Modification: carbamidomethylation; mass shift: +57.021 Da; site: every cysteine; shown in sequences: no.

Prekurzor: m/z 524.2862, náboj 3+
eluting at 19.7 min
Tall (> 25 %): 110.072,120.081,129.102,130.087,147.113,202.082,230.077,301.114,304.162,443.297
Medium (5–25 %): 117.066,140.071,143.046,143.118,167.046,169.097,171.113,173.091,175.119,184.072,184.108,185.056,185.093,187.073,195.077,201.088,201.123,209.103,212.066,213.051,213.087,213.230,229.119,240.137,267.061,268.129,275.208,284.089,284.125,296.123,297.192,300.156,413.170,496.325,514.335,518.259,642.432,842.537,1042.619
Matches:
  NDAVEAETVKAPAKK (almost certain)
Mods: none
Chemical formula: C67H115N19O24
Error: +0.3 ppm
Matched intensity: 45%
Cleavages seen: 8 of 14
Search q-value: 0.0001
Order not fixed by the main ion series: N1-D2, V4-E5, A6-V9, P12-A13
Identified fragments:
147.113 y1+ +K
275.208 y2+ +K
443.297 y4+ +PA
514.335 y5+ +A
642.432 y6+ +K
1042.619 y10+
230.077 b2+ +ND
301.114 b3+ +A
129.102 y1-H2O+
130.087 y1-NH3+
212.066 b2-H2O+
213.051 b2-NH3+
284.089 b3-NH3+
202.082 a2+
297.192 internal KAP
300.156 internal AVE

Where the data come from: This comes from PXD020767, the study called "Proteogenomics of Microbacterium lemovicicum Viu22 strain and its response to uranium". Origin (species): Microbacterium sp. LEw-1055. Sample details: strain: Viu22. The peptides result from digestion with trypsin. Acquisition was done on Q Exactive HF.